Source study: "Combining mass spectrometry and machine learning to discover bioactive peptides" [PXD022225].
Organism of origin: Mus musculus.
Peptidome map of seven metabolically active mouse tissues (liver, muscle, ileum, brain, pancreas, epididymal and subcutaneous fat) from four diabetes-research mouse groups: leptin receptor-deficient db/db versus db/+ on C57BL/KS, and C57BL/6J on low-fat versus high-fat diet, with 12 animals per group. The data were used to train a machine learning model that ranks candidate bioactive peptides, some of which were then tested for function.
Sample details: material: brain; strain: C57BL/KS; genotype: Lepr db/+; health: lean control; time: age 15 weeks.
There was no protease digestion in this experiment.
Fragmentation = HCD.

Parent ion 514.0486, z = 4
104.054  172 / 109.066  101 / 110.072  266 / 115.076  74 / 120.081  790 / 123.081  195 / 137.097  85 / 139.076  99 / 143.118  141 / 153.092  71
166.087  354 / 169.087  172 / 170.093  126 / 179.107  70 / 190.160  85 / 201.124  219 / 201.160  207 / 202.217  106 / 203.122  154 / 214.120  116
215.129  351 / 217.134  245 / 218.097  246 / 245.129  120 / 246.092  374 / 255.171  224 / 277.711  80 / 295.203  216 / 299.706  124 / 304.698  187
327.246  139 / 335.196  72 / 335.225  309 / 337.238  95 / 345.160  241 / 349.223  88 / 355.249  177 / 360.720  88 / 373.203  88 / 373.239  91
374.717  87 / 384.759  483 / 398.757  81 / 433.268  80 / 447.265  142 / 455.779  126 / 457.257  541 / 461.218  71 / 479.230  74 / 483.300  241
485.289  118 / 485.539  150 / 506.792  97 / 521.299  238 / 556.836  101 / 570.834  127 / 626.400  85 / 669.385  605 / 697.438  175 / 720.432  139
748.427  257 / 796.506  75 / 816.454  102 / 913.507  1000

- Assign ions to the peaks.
  166.087 is y1 +F, 669.385 is y5, 335.196 is y5^2, 816.454 is y6 +F, 913.507 is y7 +P, 457.257 is y7^2, 506.792 is y8^2 +V, 485.289 is y16^4, 626.400 is b5, 697.438 is b6 +A, 349.223 is b6^2, 796.506 is b7 +V, 398.757 is b7^2, 455.779 is b8^2 +N, 521.299 is b9^2 +M, 570.834 is b10^2 +V, 304.698 is b5-18^2, 447.265 is b8-17^2, 201.124 is a2, 214.120 is int. VN, 217.134 is int. PF-28, 218.097 is int. NM-28, 245.129 is int. PF, 246.092 is int. NM, 345.160 is int. VNM, 748.427 is int. PFPRLH, 104.054 is imm M, 110.072 is imm H, 120.081 is imm F, 485.539 is y16^4+i

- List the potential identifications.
  1. DLRKLAVNMVPFPRLHF (confident, 99%)